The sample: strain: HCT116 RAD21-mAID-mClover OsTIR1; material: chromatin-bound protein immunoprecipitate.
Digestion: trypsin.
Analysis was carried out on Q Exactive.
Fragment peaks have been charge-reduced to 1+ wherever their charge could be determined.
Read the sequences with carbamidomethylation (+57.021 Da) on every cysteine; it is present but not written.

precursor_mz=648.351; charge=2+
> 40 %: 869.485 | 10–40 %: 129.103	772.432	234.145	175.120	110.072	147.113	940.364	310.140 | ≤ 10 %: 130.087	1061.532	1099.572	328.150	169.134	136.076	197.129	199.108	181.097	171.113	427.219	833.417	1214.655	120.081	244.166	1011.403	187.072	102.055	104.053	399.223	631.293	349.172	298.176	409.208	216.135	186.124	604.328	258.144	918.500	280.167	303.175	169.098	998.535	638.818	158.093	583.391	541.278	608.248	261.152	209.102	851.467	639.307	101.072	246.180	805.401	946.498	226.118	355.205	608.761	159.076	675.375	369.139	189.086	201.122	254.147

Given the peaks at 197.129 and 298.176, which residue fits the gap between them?
The gap amounts to 101.047; the matching residue is threonine (T) at residue mass 101.048.

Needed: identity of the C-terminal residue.
Arginine, written R.

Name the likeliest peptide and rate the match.
VPTEPPATSVAAR (almost certain)

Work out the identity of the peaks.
[(869.485, "y9"), (772.432, "y8"), (175.120, "y1"), (310.140, "internal PTE-H2O"), (1099.572, "y11"), (328.150, "internal PTE"), (169.134, "a2"), (197.129, "b2"), (199.108, "internal PT"), (181.097, "internal PT-H2O"), (171.113, "internal VA"), (427.219, "b4"), (102.055, "imm E"), (399.223, "a4"), (298.176, "b3"), (409.208, "b4-H2O"), (258.144, "internal SVA"), (280.167, "b3-H2O"), (169.098, "internal PA"), (998.535, "y10"), (158.093, "y1-NH3"), (851.467, "y9-H2O"), (675.375, "y7"), (189.086, "internal TS")]

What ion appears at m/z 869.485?
You are looking at y9 at m/z 869.485, which corresponds to the last 9 residues (PPATSVAAR), charge 1+.